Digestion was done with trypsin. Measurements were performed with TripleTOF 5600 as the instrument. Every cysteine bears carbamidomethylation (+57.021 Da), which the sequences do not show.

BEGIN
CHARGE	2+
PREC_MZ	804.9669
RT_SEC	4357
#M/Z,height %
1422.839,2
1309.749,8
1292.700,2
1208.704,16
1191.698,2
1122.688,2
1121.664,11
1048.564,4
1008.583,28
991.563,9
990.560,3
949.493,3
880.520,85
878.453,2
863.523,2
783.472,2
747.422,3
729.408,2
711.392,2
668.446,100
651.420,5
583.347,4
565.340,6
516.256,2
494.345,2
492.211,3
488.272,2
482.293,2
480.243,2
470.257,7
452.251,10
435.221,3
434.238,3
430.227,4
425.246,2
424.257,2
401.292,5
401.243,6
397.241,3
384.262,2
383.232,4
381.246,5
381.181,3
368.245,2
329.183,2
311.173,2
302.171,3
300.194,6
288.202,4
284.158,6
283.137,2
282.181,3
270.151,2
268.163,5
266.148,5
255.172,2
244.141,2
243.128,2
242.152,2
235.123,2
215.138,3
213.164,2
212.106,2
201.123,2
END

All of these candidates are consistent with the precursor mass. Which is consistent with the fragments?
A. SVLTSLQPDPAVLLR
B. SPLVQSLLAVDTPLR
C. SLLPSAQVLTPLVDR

A (SVLTSLQPDPAVLLR). Number of matched b and y ions: 14 for A, 2 for B and 1 for C.

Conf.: 0.99
Assigned peaks:
201.123	internal-SL
215.138	internal-LT
242.152	internal-LQ
282.181	b3-H2O
288.202	y2
300.194	b3
302.171	internal-LTS
311.173	internal-SLQ-H2O
329.183	internal-SLQ
383.232	b4-H2O
384.262	y3-NH3
401.243	b4
401.292	y3
430.227	internal-TSLQ
470.257	b5-H2O
480.243	internal-PDPAV
488.272	b5
583.347	b6-H2O
651.420	y6-NH3
668.446	y6
711.392	b7-H2O
729.408	b7
783.472	y7
880.520	y8
990.560	y9-H2O
991.563	y9-NH3
1008.583	y9
1121.664	y10
1208.704	y11
1292.700	y12-NH3
1309.749	y12
1422.839	y13